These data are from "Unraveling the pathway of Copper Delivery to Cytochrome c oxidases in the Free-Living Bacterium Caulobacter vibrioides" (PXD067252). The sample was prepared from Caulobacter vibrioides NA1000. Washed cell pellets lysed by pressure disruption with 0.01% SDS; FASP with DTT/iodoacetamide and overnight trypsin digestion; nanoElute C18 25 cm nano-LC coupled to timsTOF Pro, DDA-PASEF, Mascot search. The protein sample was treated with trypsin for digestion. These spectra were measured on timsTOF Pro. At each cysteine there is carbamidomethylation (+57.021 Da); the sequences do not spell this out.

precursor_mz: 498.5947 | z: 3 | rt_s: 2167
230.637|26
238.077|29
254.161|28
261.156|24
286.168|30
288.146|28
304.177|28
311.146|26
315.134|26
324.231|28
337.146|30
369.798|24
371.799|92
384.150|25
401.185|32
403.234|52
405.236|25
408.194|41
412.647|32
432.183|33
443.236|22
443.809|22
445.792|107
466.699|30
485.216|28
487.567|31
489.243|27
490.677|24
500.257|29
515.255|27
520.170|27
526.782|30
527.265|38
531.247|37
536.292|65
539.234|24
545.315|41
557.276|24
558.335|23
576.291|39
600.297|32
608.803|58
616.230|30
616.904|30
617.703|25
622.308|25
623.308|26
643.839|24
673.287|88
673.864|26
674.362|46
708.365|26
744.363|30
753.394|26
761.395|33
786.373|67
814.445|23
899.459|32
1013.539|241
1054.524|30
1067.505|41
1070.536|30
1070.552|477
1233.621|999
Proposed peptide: FIYGPLLDDRER
Chance of being right: 0.99
Modified residues: none; Bonds covered: 6 of 11; Protein: 2-polyprenylphenol 6-hydroxylase accessory protein ubiB (CCNA_03421, A0A0H3CD82); Protein positions: 353-364; Neutral mass: 1492.762 Da; Order not shown by the fragments: P5-D8, R10-R12
Ions assigned:
* 230.637 = y3 2+
* 261.156 = b2
* 288.146 = y4 2+
* 324.231 = internal-PLL
* 337.146 = y5-NH3 2+
* 443.236 = y3-NH3
* 526.782 = y9-H2O 2+
* 527.265 = y9-NH3 2+
* 557.276 = y4-H2O
* 608.803 = y10-NH3 2+
* 673.287 = y5-NH3
* 673.864 = y11 2+
* 786.373 = y6-NH3
* 899.459 = y7-NH3
* 1013.539 = y8
* 1070.552 = y9
* 1233.621 = y10